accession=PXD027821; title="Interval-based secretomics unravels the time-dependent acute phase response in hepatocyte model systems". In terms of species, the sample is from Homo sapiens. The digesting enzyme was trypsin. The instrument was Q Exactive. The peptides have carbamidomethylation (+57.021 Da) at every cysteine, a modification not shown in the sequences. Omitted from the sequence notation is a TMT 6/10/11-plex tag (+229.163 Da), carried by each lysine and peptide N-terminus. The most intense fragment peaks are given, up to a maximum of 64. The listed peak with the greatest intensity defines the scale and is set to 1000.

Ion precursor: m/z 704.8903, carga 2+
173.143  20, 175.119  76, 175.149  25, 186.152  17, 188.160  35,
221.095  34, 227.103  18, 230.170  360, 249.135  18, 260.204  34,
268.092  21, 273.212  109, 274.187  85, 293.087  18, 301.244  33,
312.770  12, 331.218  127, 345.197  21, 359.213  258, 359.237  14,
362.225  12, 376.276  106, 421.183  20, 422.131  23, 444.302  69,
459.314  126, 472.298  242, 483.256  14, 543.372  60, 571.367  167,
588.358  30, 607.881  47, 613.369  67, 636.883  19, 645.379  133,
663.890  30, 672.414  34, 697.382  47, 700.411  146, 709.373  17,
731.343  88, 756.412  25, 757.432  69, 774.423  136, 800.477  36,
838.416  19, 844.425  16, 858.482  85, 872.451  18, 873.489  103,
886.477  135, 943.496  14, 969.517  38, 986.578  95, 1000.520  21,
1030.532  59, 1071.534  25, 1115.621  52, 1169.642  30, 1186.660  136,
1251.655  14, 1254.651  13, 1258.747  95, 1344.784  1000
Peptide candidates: {"ELVEGEM[Oxidation]K": 0.99}
Modifications: oxidation on M7; Molecular formula: C55[13C]8H107N11[15N]2O20S; Monoisotopic mass: 1407.7685 Da; Cleavages seen: 7 of 7; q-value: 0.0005; Measured neutral mass: 1407.766 Da; Residues whose order the peaks leave open: none
Identified fragments:
173.143  20 <?>, 175.119  76 <?>, 175.149  25 <?>, 186.152  17 <?>, 188.160  35 <?>,
221.095  34 <?>, 227.103  18 <?>, 230.170  360 <tag ion>, 249.135  18 <?>, 260.204  34 <?>,
268.092  21 <?>, 273.212  109 <?>, 274.187  85 <?>, 293.087  18 <?>, 301.244  33 <?>,
312.770  12 <?>, 331.218  127 <a1>, 345.197  21 <?>, 359.213  258 <b1>, 359.237  14 <?>,
362.225  12 <?>, 376.276  106 <y1>, 421.183  20 <?>, 422.131  23 <?>, 444.302  69 <a2>,
459.314  126 <y2-64>, 472.298  242 <b2>, 483.256  14 <?>, 543.372  60 <a3>, 571.367  167 <b3>,
588.358  30 <y3-64>, 607.881  47 <?>, 613.369  67 <?>, 636.883  19 <?>, 645.379  133 <y4-64>,
663.890  30 <?>, 672.414  34 <a4>, 697.382  47 <?>, 700.411  146 <b4>, 709.373  17 <y4>,
731.343  88 <?>, 756.412  25 <?>, 757.432  69 <b5>, 774.423  136 <y5-64>, 800.477  36 <?>,
838.416  19 <y5>, 844.425  16 <?>, 858.482  85 <a6>, 872.451  18 <?>, 873.489  103 <y6-64>,
886.477  135 <b6>, 943.496  14 <?>, 969.517  38 <b7-64>, 986.578  95 <y7-64>, 1000.520  21 <?>,
1030.532  59 <?>, 1071.534  25 <?>, 1115.621  52 <?>, 1169.642  30 <?>, 1186.660  136 <?>,
1251.655  14 <?>, 1254.651  13 <?>, 1258.747  95 <?>, 1344.784  1000 <?>